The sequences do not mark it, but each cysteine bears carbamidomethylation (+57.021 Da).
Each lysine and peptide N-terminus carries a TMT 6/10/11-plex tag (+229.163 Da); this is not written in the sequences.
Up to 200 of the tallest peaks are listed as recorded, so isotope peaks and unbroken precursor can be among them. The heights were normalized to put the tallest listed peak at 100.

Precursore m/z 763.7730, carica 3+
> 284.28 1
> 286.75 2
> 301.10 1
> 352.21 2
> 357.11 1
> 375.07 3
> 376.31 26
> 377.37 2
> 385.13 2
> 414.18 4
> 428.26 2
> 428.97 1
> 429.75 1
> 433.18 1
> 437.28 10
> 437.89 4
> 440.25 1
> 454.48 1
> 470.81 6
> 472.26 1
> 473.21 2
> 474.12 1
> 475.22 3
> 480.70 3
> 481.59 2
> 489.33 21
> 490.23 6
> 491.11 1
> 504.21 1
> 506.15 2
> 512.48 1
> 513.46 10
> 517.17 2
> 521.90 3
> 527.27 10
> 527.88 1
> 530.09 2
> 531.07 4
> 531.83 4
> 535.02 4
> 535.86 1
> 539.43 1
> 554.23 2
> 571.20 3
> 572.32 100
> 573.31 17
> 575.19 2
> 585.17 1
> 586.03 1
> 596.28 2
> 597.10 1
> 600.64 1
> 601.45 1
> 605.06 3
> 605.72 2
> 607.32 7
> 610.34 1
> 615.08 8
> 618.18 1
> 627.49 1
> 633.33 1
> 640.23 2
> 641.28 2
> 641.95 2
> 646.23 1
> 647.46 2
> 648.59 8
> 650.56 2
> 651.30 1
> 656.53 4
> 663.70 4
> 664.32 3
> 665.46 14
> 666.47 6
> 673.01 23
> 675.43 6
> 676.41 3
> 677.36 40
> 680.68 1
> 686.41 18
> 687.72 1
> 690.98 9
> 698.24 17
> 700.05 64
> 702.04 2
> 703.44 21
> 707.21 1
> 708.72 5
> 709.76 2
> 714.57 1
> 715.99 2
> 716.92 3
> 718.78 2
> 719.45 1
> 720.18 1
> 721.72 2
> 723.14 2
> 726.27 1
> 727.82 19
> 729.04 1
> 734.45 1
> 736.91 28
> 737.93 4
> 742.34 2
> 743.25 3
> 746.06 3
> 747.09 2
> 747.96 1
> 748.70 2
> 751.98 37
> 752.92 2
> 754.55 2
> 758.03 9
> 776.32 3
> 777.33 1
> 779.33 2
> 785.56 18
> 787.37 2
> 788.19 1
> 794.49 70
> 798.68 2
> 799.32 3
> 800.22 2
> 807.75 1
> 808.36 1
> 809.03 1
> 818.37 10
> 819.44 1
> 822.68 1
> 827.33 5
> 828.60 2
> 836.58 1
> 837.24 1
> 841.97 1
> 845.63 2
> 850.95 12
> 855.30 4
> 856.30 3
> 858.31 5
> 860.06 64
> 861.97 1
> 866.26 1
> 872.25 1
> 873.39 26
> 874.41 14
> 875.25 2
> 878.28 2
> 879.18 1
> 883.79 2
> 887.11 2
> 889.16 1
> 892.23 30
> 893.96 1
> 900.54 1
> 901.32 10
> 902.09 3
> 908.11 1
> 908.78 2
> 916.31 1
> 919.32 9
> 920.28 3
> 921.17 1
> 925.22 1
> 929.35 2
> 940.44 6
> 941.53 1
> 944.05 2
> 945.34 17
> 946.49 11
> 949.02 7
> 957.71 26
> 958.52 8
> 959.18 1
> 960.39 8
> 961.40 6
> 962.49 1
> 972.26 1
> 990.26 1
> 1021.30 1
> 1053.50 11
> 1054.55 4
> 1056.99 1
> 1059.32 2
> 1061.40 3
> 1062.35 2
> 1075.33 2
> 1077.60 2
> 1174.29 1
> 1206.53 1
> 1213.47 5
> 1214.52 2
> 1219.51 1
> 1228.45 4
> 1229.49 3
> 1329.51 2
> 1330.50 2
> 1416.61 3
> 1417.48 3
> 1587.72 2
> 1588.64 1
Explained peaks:
y1: 376.31
y2: 489.33
y3: 675.43
y4: 776.32
y5: 873.39
y5++: 437.28
y6: 960.39
y7: 1061.40
y9++: 673.01
y11++: 751.98
b3: 527.27
b4: 640.23
b5: 787.37
b6: 858.31
b7: 945.34
b10++: 665.46
b11: 1416.61
b14++: 901.32
b15++: 957.71
b11-H2O++: 700.05
b14-H2O++: 892.23
y1 iso1: 377.37
y2 iso1: 490.23
y3 iso1: 676.41
y4 iso1: 777.33
b5 iso1: 788.19
y5 iso1: 874.41
b7 iso1: 946.49
y6 iso1: 961.40
y7 iso1: 1062.35
b11 iso1: 1417.48
Hits:
- PISLFASPWTSPTWLK (99%)
Elemental formula: C106[13C]8H171N21[15N]2O26
Monoisotopic mass: 2288.2975 Da
Precursor error: -0.1 ppm
Bonds covered: 12 of 15
Protein match: Lysosomal acid glucosylceramidase (Gba1, P17439)
Position in protein: 190-205
Organism: Mus musculus
Measured neutral mass: 2288.297 Da

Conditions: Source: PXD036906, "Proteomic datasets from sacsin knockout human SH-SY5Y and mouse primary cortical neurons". This sample is of Mus musculus origin. Digest: trypsin. The data were collected using CID fragmentation. MS2 resolution: low (0.5 m/z tolerance).